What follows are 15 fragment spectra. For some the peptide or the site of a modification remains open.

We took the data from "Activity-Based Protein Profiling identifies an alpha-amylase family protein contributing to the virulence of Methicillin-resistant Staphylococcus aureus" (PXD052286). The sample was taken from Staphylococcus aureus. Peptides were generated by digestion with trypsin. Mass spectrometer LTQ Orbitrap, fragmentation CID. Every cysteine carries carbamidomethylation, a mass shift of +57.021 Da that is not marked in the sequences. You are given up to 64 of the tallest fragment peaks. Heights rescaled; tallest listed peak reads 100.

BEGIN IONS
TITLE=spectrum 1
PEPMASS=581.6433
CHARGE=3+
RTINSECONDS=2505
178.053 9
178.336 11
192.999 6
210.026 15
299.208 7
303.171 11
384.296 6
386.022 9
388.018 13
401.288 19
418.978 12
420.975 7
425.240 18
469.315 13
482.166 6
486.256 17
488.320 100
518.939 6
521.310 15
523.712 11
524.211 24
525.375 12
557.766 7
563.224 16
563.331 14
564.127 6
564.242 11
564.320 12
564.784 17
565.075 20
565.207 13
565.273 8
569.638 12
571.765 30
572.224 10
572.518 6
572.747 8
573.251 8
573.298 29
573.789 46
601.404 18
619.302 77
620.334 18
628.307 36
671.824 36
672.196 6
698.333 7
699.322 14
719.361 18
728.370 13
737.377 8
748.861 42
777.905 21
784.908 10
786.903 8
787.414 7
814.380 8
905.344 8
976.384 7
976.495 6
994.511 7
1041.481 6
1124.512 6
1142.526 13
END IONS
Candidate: VAVSEPDVEDTISILR (99%)
Mass error: -1.0 ppm | From protein: Chaperone protein ClpB (clpB, Q99VB5) | Location: 335-350 | Precursor neutral mass: 1741.908 Da
Ions assigned:
488.320,y4
777.905,y14-18^2
401.288,y3
601.404,y5
620.334,y11-18^2
486.256,b5
728.370,y13-18^2
1142.526,b11
737.377,y13^2
786.903,y14^2
698.333,b7
1124.512,b11-18
1041.481,b10

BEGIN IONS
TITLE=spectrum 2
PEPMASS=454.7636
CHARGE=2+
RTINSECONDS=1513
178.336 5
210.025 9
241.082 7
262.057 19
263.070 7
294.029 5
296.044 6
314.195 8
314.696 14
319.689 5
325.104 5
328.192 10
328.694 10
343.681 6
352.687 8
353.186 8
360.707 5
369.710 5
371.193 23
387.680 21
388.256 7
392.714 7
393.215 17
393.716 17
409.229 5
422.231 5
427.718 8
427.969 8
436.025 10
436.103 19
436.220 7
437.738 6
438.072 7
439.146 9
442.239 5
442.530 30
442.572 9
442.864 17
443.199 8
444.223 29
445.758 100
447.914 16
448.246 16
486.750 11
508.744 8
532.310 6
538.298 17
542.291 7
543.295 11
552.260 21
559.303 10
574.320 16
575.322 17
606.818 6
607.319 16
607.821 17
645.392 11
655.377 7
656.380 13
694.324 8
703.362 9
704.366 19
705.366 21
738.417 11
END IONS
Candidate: GLTQKFSK (60%); or another sequence or form (40%)
Precursor neutral mass: 907.513 Da
Ions assigned:
445.758,precursor-18^2
738.417,y6
369.710,y6^2
360.707,y6-18^2

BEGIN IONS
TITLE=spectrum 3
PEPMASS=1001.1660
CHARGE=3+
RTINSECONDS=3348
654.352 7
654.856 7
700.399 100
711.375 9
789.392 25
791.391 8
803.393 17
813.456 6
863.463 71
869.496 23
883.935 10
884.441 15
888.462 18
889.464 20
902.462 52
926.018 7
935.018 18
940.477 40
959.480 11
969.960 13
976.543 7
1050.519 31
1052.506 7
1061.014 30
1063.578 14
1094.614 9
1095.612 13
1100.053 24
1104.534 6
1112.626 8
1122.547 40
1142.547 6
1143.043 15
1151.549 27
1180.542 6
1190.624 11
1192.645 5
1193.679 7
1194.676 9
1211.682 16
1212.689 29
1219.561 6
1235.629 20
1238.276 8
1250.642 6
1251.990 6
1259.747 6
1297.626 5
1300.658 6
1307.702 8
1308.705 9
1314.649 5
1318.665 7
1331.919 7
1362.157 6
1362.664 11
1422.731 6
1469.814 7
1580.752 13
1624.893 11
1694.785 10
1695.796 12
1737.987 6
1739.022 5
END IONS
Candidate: ASPFTGEIVGYLDTENPFSLYPQTINK (90%)
Mass error: +0.2 ppm | From protein: Uncharacterized peptidase SAV1708 (SAV1708, Q99TF5) | Location: 66-92 | Precursor neutral mass: 3000.476 Da
Ions assigned:
700.399,y6
863.463,y7
902.462,b9
1122.547,b11
940.477,y16^2
1050.519,y18^2
1100.053,y19^2
1235.629,b12
803.393,b8
884.441,y15^2+i
1063.578,y9
1580.752,b15
1695.796,b16+i
959.480,b10
883.935,y15^2
1694.785,b16
1308.705,y11+i
711.375,y12^2
1307.702,y11
654.856,y11^2+i
976.543,y8
654.352,y11^2
1104.534,b11-18
1192.645,y10-18

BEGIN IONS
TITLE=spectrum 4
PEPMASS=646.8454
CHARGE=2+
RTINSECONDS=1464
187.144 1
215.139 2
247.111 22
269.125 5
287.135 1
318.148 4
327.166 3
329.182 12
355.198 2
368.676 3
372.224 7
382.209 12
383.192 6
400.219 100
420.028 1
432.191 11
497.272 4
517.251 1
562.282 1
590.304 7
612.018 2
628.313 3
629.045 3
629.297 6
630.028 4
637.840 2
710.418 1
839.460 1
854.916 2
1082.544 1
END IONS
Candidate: LPNEEELAHLK (90%)
Mass error: -0.7 ppm | Precursor neutral mass: 1291.676 Da
Ions assigned:
590.304,y10^2
637.840,precursor-18^2
1082.544,y9
839.460,y7
517.251,b9^2
710.418,y6

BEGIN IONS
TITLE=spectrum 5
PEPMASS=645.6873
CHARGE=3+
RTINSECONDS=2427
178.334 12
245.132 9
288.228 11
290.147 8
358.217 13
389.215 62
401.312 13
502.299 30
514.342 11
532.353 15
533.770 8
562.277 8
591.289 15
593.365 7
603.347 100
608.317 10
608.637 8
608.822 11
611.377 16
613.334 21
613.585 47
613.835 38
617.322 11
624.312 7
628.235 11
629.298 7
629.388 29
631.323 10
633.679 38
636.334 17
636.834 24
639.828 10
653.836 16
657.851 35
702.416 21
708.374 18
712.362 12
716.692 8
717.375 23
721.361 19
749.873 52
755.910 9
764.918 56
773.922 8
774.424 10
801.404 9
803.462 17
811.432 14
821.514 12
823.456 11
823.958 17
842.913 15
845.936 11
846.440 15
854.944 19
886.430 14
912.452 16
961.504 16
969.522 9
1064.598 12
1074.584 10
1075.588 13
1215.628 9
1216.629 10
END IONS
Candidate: ILTTSLPQDYTVTLVDR (99%)
Mass error: +2.1 ppm | Precursor neutral mass: 1934.040 Da
Ions assigned:
603.347,y5
389.215,y3
502.299,y4
629.388,b6
702.416,y6
854.944,y15^2
803.462,y7
653.836,y11^2
611.377,b6-18
846.440,y15-18^2+i
845.936,y15-18^2
1216.629,b11-18+i
1215.628,b11-18
969.522,b9
290.147,y2

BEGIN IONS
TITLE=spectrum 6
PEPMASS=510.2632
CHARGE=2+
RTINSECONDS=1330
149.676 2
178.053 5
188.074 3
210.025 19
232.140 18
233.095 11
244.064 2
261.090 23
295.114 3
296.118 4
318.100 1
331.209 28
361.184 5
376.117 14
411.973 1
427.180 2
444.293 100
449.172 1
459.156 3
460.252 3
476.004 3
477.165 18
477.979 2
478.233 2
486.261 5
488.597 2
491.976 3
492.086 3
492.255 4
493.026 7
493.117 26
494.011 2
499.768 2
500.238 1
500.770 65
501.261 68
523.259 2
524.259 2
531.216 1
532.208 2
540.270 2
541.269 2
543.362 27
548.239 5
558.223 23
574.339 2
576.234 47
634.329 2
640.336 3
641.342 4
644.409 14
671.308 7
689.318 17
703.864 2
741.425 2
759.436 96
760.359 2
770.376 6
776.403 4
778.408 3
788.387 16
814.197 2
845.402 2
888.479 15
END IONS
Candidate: MEDTVIVGR (99%)
Mass error: +0.1 ppm | From protein: Putative TrmH family tRNA/rRNA methyltransferase (SAV0531, Q99W72) | Location: 1-9 | Precursor neutral mass: 1018.512 Da
Ions assigned:
444.293,y4
759.436,y7
501.261,precursor-18^2
576.234,b5
331.209,y3
543.362,y5
261.090,b2
558.223,b5-18
477.165,b4
232.140,y2
689.318,b6
788.387,b7
888.479,y8
376.117,b3
644.409,y6
233.095,a2
671.308,b6-18
770.376,b7-18
548.239,a5
459.156,b4-18
741.425,y7-18
845.402,b8
449.172,a4

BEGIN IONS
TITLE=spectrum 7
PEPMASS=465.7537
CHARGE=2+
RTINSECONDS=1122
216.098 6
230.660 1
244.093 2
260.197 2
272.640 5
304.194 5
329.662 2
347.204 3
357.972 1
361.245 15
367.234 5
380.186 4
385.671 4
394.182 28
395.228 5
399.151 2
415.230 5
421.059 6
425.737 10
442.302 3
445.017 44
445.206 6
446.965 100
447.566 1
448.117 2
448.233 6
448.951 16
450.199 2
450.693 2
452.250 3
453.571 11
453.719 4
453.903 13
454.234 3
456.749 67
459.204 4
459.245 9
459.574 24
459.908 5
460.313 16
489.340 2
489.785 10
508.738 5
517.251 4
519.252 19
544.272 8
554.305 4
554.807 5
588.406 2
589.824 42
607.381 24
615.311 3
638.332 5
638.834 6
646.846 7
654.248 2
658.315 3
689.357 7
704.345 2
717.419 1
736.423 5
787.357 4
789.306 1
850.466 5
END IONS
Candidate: QLGLGDTAR (90%)
Mass error: -0.2 ppm | Precursor neutral mass: 929.493 Da
Ions assigned:
456.749,precursor-18^2
519.252,y5
689.357,y7
445.206,y4-17
395.228,b4-17
347.204,y3
615.311,y6-17
452.250,b5-17

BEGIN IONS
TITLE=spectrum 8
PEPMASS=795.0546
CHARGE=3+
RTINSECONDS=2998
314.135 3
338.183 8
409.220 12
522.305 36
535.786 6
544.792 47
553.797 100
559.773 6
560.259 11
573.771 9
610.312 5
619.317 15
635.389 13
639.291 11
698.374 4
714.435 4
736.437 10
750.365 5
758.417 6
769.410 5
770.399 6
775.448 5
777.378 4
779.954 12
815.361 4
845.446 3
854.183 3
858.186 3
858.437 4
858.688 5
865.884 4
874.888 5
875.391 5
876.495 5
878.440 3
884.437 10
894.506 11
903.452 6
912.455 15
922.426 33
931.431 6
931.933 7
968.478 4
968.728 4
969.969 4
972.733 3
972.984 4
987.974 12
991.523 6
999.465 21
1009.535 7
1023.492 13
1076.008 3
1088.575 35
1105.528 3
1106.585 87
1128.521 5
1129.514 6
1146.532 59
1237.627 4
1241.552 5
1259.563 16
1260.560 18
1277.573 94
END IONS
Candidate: ITTEDPLNDFMPDTGTIIAYR (99%)
Mass error: +0.3 ppm | From protein: Pyruvate carboxylase (pycA, A0A0H3JRU9) | Location: 347-367 | Precursor neutral mass: 2382.142 Da
Ions assigned:
553.797,y10^2
1277.573,b11
1106.585,y10
1146.532,b10
544.792,y10-18^2
522.305,y4
1088.575,y10-18
999.465,b9
1260.560,b11-18+i
1259.563,b11-18
912.455,y16^2
619.317,y11^2
635.389,y5
409.220,y3
560.259,b5
894.506,y8
736.437,y6
884.437,b8
338.183,y2
1009.535,y9
903.452,y16-18^2
1129.514,b10-17
991.523,y9-18
770.399,b7
876.495,y8-18
1128.521,b10-18
775.448,y7-18
750.365,y13^2
610.312,y11-18^2
1237.627,y11
969.969,y17^2
1076.008,y19-18^2
314.135,int PDT

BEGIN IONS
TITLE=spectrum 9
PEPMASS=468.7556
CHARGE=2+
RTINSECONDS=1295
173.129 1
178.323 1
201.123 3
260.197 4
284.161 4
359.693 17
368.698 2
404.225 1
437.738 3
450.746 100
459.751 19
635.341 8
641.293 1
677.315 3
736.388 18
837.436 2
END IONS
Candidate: VTTPYDLK (99%)
Mass error: +0.3 ppm | Precursor neutral mass: 935.497 Da
Ions assigned:
459.751,precursor-18^2
736.388,y6
359.693,y6-18^2
635.341,y5
260.197,y2
284.161,b3-18
201.123,b2
677.315,b6
368.698,y6^2
837.436,y7
173.129,a2

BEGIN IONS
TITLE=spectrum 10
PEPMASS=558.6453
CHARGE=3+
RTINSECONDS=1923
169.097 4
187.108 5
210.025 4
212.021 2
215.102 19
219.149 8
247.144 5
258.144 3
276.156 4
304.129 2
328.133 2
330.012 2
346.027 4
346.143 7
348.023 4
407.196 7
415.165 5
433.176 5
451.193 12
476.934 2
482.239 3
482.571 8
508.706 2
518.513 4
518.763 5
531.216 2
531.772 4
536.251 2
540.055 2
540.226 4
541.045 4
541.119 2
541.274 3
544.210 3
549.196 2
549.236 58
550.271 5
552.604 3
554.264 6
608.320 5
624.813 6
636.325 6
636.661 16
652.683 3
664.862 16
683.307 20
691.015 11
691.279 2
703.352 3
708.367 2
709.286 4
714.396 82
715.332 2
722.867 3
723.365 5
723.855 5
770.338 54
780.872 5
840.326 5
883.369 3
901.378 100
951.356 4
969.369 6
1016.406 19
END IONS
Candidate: FVVIQDQALRDELK (60%); or another sequence or form (40%)
Precursor neutral mass: 1672.914 Da
Ions assigned:
714.396,y12^2
664.862,y11^2
219.149,a2
608.320,y10^2
247.144,b2

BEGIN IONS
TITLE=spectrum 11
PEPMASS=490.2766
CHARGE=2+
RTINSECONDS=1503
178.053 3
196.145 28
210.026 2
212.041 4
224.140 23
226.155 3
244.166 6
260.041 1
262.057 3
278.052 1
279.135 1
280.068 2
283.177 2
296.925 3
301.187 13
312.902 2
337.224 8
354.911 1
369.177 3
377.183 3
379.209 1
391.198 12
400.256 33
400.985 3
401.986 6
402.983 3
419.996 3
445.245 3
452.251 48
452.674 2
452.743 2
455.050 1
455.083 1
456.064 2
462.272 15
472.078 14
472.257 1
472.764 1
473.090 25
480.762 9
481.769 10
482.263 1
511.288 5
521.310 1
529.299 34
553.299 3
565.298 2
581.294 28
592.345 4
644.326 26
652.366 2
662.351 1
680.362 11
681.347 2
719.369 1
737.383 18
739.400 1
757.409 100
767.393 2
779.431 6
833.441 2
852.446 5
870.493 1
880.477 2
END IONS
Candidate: VTYQLLDK (90%)
Mass error: +0.1 ppm | Precursor neutral mass: 978.539 Da
Ions assigned:
481.769,precursor-17^2
779.431,y6
833.441,b7
880.477,y7

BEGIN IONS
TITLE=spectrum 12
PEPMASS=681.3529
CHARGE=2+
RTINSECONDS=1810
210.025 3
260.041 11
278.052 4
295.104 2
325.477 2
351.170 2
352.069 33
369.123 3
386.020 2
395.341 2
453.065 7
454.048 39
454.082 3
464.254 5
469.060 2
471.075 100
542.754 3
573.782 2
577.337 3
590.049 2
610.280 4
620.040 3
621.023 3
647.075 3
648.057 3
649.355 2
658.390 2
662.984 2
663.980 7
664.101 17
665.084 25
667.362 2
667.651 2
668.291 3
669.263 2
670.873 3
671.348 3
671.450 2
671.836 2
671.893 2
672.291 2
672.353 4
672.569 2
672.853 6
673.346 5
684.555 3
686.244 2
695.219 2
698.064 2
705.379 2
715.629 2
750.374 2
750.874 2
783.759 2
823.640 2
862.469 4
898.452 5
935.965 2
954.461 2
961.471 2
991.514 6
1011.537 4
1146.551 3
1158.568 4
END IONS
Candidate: AAEVEADVILM(+15.99)GK (90%)
Mass error: +0.3 ppm | From protein: Uridylate kinase (pyrH, P65935) | Location: 151-163 | Precursor neutral mass: 1360.691 Da
Ions assigned:
991.514,y9
672.853,precursor-18^2+i
898.452,b9
464.254,y4
862.469,y8
672.353,precursor-18^2
1158.568,b11
1011.537,b10
577.337,y5
668.291,b7-18
351.170,y3
649.355,precursor-64^2

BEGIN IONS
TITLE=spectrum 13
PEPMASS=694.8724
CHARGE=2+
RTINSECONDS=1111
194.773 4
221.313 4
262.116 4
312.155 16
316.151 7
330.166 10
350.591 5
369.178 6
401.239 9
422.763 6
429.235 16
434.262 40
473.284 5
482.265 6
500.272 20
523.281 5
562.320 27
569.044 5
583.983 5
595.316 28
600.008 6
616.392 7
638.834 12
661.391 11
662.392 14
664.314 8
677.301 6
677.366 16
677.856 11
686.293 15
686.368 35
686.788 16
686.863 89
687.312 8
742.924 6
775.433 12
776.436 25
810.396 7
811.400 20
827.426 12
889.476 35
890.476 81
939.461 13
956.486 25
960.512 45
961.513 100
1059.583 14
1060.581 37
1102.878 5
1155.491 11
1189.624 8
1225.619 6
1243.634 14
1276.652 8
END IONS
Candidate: ISEVANNVQSTVK (99%)
Mass error: -0.3 ppm | Precursor neutral mass: 1387.730 Da
Ions assigned:
960.512,y9
434.262,y4
889.476,y8
562.320,y5
500.272,b5
312.155,b3-18
429.235,b4
1059.583,y10
827.426,b8
775.433,y7
661.391,y6
330.166,b3
401.239,a4
316.151,int SEV
810.396,b8-17
482.265,b5-18
1225.619,b12-17

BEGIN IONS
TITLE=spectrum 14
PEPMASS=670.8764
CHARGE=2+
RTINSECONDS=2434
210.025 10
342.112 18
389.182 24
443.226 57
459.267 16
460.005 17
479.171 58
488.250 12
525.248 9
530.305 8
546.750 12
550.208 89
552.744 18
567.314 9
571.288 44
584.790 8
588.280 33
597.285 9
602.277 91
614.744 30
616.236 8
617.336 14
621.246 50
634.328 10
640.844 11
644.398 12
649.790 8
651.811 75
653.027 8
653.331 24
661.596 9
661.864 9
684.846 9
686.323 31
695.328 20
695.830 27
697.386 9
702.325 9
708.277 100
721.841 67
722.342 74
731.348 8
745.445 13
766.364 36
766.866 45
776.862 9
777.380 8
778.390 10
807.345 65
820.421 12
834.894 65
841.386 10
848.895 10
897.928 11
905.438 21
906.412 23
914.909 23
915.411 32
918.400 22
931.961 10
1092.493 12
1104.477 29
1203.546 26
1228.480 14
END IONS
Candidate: ALFTEIVYGTVK (60%); or another sequence or form (40%)
Precursor neutral mass: 1339.738 Da
Ions assigned:
661.864,precursor-18^2
567.314,y5

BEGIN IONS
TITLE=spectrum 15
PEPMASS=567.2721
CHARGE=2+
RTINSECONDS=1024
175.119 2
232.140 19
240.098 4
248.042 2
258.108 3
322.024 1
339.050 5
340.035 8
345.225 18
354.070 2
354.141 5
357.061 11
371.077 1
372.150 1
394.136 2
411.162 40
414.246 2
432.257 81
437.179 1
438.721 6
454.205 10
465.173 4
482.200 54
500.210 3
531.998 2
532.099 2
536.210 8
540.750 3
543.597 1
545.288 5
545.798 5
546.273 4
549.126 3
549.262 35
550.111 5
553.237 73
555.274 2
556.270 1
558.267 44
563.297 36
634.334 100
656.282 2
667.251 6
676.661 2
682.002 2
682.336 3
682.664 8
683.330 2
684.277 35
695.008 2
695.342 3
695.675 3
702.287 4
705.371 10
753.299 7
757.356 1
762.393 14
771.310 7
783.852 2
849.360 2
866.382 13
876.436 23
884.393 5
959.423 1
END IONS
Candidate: EQNGAAMSLGR (99%)
Mass error: +0.1 ppm | From protein: Formate acetyltransferase (pflB, Q99WZ7) | Location: 264-274 | Precursor neutral mass: 1132.530 Da
Ions assigned:
634.334,y6
432.257,y4
553.237,b6-18
482.200,b5-18
558.267,precursor-18^2
411.162,b4-18
563.297,y5
684.277,b7-18
876.436,y9
232.140,y2
345.225,y3
762.393,y8
705.371,y7
771.310,b8-18
438.721,y9^2
545.288,y5-18
354.141,b3-18
884.393,b9-18
546.273,y5-17
702.287,b7
240.098,b2-18
500.210,b5
258.108,b2
175.119,y1
414.246,y4-18
372.150,b3
959.423,b10